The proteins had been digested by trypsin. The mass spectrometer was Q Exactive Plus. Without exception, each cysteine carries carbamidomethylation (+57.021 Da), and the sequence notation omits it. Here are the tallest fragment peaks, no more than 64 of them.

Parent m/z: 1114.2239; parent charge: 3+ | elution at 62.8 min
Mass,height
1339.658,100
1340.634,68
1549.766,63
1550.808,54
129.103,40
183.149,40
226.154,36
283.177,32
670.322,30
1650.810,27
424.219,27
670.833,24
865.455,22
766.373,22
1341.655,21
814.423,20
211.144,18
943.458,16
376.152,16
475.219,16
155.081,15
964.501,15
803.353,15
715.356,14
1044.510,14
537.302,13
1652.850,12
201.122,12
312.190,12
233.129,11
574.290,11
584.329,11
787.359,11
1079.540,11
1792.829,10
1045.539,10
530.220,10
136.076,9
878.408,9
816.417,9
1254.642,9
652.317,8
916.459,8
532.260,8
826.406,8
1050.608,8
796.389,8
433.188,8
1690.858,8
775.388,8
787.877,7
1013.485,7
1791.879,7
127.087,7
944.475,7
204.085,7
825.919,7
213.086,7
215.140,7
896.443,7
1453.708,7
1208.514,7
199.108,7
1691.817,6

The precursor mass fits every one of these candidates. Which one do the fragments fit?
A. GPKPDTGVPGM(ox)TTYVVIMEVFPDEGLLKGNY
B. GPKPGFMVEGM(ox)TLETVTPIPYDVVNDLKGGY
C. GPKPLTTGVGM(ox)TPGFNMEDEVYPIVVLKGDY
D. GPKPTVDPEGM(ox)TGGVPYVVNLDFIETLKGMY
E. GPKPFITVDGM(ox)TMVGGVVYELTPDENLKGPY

Choose B, GPKPGFMVEGM(ox)TLETVTPIPYDVVNDLKGGY. Tally of matched b and y ions: 3 for A, 21 for B, 3 for C, 3 for D and 2 for E.

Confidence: 0.99
Peak identities:
127.087: a2
136.076: imm(Y)
155.081: b2
183.149: int. PI-CO
199.108: int. TP
201.122: int. TV
211.144: int. PI
215.140: int. TL
226.154: int. PK
283.177: b3
312.190: int. TPI
376.152: int. PYD
424.219: y4
433.188: int. PGFM
475.219: int. PYDV
532.260: int. PGFMV
537.302: y5
574.290: int. PYDVV
584.329: b6
670.322: y12^2
715.356: b7
766.373: y7
775.388: y14^2
787.359: b15-H2O^2
787.877: b15-NH3^2
796.389: b15^2
814.423: b8
825.919: y15^2
865.455: y8
896.443: b17^2
943.458: b9
964.501: y9
1079.540: y10
1339.658: y12
1549.766: y14
1650.810: y15
1791.879: b17